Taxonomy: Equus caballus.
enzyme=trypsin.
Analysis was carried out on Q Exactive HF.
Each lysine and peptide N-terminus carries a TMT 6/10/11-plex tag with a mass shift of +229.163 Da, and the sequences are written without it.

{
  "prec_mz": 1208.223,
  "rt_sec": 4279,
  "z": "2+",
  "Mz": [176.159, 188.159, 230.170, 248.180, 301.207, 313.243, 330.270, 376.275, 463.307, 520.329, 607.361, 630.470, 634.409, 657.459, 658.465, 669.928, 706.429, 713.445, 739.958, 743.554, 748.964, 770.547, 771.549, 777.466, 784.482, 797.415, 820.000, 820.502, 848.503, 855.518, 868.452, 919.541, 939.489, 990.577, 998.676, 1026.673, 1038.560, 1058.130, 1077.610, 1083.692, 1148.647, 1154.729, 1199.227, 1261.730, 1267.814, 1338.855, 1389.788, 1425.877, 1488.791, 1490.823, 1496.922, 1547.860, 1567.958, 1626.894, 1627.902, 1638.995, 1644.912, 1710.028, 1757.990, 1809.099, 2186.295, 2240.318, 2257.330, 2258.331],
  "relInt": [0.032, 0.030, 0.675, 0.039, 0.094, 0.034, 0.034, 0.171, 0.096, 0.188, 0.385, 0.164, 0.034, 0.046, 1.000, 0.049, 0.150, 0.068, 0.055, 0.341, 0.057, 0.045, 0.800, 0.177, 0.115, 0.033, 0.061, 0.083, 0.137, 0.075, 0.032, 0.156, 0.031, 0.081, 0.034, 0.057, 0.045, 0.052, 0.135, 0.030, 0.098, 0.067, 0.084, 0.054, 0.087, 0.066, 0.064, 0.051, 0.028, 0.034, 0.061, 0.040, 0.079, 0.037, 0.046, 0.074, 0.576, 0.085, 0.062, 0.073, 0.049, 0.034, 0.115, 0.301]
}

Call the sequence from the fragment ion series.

With a charge of 2+, the precursor at m/z 1208.223 amounts to 2414.431 Da as a neutral molecule.

y ions read from the C-terminal end; the starting point is water plus a proton (19.018):
y1 376.275: +357.257 = K(+229.16)
y2 463.307: +87.032 = S
y3 520.329: +57.022 = G
y4 607.361: +87.032 = S
y5 706.429: +99.068 = V
y6 777.466: +71.037 = A
y7 848.503: +71.037 = A
y8 919.541: +71.038 = A
y9 990.577: +71.036 = A
y10 1077.610: +87.033 = S
y11 1148.647: +71.037 = A
y12 1261.730: +113.083 = L/I
y ion 1389.788: +128.058 = tentatively Q, or A + G, order unknown
y ion 1547.860: +158.072 = tentatively A + S, or G + T, order unknown
y ion 1644.912: +97.052 = P
y ion 1757.990: +113.078 = L/I
From the last y ion to the whole peptide (MH+): 657.45 = tentatively A + K(+229.16), after taking off the terminal +229.16, order unknown

Take a proton (1.007) as the start and read the b series from the N-terminus:
b1 301.207: +300.200 = A with the terminal +229.16
b2 658.465: +357.258 = K(+229.16)
b3 771.549: +113.084 = L/I
b ion 1026.673: +255.124 = a gap, not read here
b ion 1083.692: +57.019 = G
b ion 1154.729: +71.037 = A
b ion 1267.814: +113.085 = L/I
b ion 1338.855: +71.041 = A
b ion 1425.877: +87.022 = S
b ion 1496.922: +71.045 = A
b ion 1567.958: +71.036 = A
b ion 1638.995: +71.037 = A
b ion 1710.028: +71.033 = A
b ion 1809.099: +99.071 = V

Sequence with mass gaps: AKLP(158.072 Da)GALASAAAAVSGSK. Mass does not tell L from I, so L stands for either.

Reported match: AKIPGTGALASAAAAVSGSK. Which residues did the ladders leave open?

GT accounts for the 158.072 gap (calc. 158.069).
Whole peptide: calculated 2414.447 Da, measured 2414.431.

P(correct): 99%
Assignments: y1 = 376.275; y2 = 463.307; y3 = 520.329; y4 = 607.361; y5 = 706.429; y6 = 777.466; y7 = 848.503; y8 = 919.541; y9 = 990.577; y10 = 1077.610; y11 = 1148.647; y12 = 1261.730; y14 = 1389.788; y16 = 1547.860; y17 = 1644.912; y18 = 1757.990; y19(2+) = 1058.130; b1 = 301.207; b2 = 658.465; b3 = 771.549; b6 = 1026.673; b7 = 1083.692; b8 = 1154.729; b9 = 1267.814; b10 = 1338.855; b10(2+) = 669.928; b11 = 1425.877; b11(2+) = 713.445; b12 = 1496.922; b12(2+) = 748.964; b13 = 1567.958; b13(2+) = 784.482; b14 = 1638.995; b14(2+) = 820.000; b15 = 1710.028; b15(2+) = 855.518; b16 = 1809.099; y17-18 = 1626.894; b12-18(2+) = 739.958; a2 = 630.470; a3 = 743.554; a6 = 998.676; prec-18(2+) = 1199.227; intact tag = 230.170; b14(2+)+i = 820.502; y17-18+i = 1627.902